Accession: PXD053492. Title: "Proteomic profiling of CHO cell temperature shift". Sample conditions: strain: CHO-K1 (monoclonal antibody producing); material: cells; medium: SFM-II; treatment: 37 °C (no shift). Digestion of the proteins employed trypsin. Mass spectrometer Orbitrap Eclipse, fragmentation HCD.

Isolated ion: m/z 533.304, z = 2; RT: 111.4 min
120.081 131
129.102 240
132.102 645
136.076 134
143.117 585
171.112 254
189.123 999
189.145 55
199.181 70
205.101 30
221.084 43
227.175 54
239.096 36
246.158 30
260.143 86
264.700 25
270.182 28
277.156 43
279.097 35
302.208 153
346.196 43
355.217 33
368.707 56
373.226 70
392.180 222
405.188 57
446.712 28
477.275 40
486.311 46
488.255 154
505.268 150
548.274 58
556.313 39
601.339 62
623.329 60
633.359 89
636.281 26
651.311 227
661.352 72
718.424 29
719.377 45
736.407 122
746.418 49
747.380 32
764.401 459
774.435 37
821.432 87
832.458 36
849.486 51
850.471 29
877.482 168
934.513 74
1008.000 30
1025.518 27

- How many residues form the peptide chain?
  Residues: 9.

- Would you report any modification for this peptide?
  The answer is no.

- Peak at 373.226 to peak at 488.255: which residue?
  The spacing comes out at 115.029. That corresponds to aspartate (D), residue mass 115.027.

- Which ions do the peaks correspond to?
  132.102 is y(1) +L, 189.123 is y(2) +G, 302.208 is y(3) +L, 260.143 is b(2) +MK, 373.226 is b(3) +L, 488.255 is b(4) +D, 651.311 is b(5) +Y, 764.401 is b(6) +I, 877.482 is b(7) +L, 934.513 is b(8) +G, 171.112 is y(2)-H2O, 355.217 is b(3)-H2O, 747.380 is b(6)-NH3, 736.407 is a(6), 849.486 is a(7), 199.181 is int(IL-CO), 227.175 is int(IL), 277.156 is int(YI), 279.097 is int(DY), 392.180 is int(LDY), 505.268 is int(LDYI), 136.076 is Y immonium

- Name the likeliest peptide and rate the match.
  MKLDYILGL [high, 99%]